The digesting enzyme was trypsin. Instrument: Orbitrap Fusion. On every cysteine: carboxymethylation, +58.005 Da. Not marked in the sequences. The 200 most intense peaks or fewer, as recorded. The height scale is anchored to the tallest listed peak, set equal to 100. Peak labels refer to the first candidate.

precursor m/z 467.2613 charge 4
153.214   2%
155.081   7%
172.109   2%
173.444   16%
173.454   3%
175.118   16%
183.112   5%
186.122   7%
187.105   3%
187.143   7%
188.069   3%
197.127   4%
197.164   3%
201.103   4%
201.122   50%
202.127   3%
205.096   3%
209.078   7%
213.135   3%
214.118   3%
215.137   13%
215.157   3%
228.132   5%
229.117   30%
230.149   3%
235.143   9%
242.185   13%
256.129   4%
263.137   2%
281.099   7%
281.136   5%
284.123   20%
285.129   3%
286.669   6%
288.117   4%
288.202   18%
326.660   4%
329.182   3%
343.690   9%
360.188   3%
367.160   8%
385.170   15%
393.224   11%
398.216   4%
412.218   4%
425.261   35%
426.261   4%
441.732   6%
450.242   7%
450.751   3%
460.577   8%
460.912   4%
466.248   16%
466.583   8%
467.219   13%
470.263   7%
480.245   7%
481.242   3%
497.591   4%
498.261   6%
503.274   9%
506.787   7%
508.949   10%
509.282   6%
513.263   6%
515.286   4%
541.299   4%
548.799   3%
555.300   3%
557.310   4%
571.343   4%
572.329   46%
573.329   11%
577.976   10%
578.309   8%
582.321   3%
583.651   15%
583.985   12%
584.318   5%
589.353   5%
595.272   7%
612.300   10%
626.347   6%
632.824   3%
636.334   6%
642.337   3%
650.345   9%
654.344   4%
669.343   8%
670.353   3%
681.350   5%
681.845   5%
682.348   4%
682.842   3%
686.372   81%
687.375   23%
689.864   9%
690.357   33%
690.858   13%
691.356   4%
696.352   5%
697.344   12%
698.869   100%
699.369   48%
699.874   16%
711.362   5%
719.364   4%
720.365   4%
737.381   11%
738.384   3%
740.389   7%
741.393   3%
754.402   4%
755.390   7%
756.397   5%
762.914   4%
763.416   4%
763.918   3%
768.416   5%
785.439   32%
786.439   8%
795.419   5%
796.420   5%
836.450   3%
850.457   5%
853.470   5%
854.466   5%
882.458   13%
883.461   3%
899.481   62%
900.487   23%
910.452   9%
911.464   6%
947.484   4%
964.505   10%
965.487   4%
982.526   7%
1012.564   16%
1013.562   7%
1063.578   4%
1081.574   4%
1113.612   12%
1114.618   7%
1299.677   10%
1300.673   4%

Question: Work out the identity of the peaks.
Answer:
* 175.118 = y1 +R
* 288.202 = y2 +L
* 425.261 = y3 +H
* 213.135 = y3 2+
* 572.329 = y4 +F
* 286.669 = y4 2+
* 686.372 = y5 +N
* 343.690 = y5 2+
* 785.439 = y6 +V
* 393.224 = y6 2+
* 899.481 = y7 +N
* 450.242 = y7 2+
* 1012.564 = y8 +L
* 506.787 = y8 2+
* 1113.612 = y9 +T
* 557.310 = y9 2+
* 1299.677 = y11 +GE
* 650.345 = y11 2+
* 698.869 = y12 2+ +P
* 762.914 = y13 2+ +K
* 508.949 = y13 3+
* 229.117 = b2 +VE
* 1081.574 = b10
* 541.299 = b10 2+
* 555.300 = y4-NH3
* 669.343 = y5-NH3
* 768.416 = y6-NH3
* 882.458 = y7-NH3
* 441.732 = y7-NH3 2+
* 548.799 = y9-NH3 2+
* 689.864 = y12-H2O 2+
* 690.357 = y12-NH3 2+
* 754.402 = y13-NH3 2+
* 836.450 = b8-H2O
* 1063.578 = b10-H2O
* 582.321 = b11-NH3 2+
* 201.122 = a2
* 155.081 = int(PG)
* 186.122 = int(NV-CO)
* 187.143 = int(TL-CO)
* 197.127 = int(TL-H2O)
* 214.118 = int(NV)
* 215.137 = int(TL)
* 228.132 = int(LN)
* 242.185 = int(LK)
* 284.123 = int(PGE)
* 288.117 = int(GET)
* 329.182 = int(TLN)
* 385.170 = int(PGET)
* 398.216 = int(FHL)
* 412.218 = int(KPGE)
* 612.300 = int(PGETLN)
* 202.127 = a2 13C
* 285.129 = int(PGE) 13C
* 426.261 = y3 13C
* 509.282 = y13 3+ 13C
* 573.329 = y4 13C
* 687.375 = y5 13C
* 690.858 = y12-NH3 2+ 13C
* 691.356 = y12-NH3 2+ 13C2
* 699.369 = y12 2+ 13C
* 699.874 = y12 2+ 13C2
* 763.416 = y13 2+ 13C
* 763.918 = y13 2+ 13C2
* 786.439 = y6 13C
* 883.461 = y7-NH3 13C
* 900.487 = y7 13C
* 1013.562 = y8 13C
* 1114.618 = y9 13C
* 1300.673 = y11 13C

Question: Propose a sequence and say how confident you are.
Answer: VELKPGETLNVNFHLR
Chance of being right: 0.99

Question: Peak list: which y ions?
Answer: y1, y2, y3, y4, y5, y6, y7, y8, y9, y11, y12 and y13.

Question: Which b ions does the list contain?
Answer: b2 and b10.

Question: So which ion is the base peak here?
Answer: m/z 698.869, ion y12 2+, the last 12 residues (PGETLNVNFHLR), charge 2+.